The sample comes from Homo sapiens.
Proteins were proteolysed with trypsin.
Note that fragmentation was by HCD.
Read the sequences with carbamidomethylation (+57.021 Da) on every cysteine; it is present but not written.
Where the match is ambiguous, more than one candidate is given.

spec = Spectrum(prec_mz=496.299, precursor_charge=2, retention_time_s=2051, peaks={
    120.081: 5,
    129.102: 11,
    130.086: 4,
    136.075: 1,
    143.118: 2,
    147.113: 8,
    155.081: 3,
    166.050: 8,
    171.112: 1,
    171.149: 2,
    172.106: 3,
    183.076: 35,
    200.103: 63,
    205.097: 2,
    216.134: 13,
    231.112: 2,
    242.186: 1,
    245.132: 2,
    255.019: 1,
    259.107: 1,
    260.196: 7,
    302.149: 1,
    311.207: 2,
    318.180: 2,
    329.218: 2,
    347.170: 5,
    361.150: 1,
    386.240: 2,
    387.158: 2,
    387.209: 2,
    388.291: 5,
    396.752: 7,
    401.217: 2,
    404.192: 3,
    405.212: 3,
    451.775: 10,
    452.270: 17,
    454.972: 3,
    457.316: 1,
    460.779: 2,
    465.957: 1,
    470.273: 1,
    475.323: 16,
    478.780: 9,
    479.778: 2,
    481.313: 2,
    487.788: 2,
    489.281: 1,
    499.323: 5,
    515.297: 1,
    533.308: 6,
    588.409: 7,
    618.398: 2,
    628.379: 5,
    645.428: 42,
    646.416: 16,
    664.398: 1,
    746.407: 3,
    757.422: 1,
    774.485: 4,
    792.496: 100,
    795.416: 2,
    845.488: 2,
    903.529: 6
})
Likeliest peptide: AQFGISKLK
Conf.: 99%
PTMs: none | Theoretical neutral mass: 990.5862 Da | From protein: Thioredoxin domain-containing protein 3 (NME8, Q8N427) | Position in protein: 554-562 | Species: Homo sapiens | Measured neutral mass: 990.583 Da
Peak annotations: 792.50 = y7+ | 200.10 = b2+ | 645.43 = y6+ | 183.08 = b2-NH3+ | 452.27 = y8-NH3++ | 475.32 = y4+ | 216.13 = internal SK | 129.10 = y1-H2O+ | 451.78 = y8-H2O++ | 147.11 = y1+ | 396.75 = y7++ | 260.20 = y2+ | 588.41 = y5+ | 903.53 = y8-NH3+ | 120.08 = F immonium | 347.17 = b3+ | 388.29 = y3+ | 774.49 = y7-H2O+ | 130.09 = y1-NH3+ | 172.11 = a2+ | 405.21 = internal FGIS | 404.19 = b4+ | 845.49 = b8+ | 329.22 = internal ISK | 318.18 = internal FGI | 386.24 = internal GISK | 460.78 = y8++ | 205.10 = internal FG | 487.79 = prec-NH3++ | 311.21 = internal ISK-H2O | 143.12 = internal GI-CO | 242.19 = y2-H2O+ | 171.11 = internal GI | 457.32 = y4-H2O+